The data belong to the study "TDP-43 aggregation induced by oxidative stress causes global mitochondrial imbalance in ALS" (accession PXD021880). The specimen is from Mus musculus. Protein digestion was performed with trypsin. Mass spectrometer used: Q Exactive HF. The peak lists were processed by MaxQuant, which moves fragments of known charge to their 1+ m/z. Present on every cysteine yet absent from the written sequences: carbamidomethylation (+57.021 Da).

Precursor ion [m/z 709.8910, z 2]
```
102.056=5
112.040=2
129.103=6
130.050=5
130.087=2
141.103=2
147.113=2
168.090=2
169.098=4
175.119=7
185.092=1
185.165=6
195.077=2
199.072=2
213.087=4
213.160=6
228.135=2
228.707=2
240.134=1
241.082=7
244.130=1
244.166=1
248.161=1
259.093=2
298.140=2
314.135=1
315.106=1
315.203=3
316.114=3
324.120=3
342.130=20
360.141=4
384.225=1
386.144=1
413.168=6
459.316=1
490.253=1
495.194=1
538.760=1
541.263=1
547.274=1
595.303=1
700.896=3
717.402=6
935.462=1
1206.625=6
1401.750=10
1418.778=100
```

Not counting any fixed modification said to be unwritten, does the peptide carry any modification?
None.

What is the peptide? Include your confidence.
LVLNFDEEKRR (confidence 0.99)

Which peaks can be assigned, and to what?
  102.056 imm(E)
  175.119 y1+
  185.165 a2+
  213.160 b2+
  459.316 y3+
  490.253 y7++
  538.760 y8-NH3++
  547.274 y8++
  595.303 y9-NH3++
  717.402 y5+
  1206.625 y9+
  1418.778 p+

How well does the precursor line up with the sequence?
With a calculated m/z of 709.8912, the error comes to -0.2 ppm.

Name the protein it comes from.
Nucleolar protein 12 (Nol12, Q8BG17), residues 19 to 29.

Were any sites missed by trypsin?
No cut occurred after K9 and R10, so the count is 2.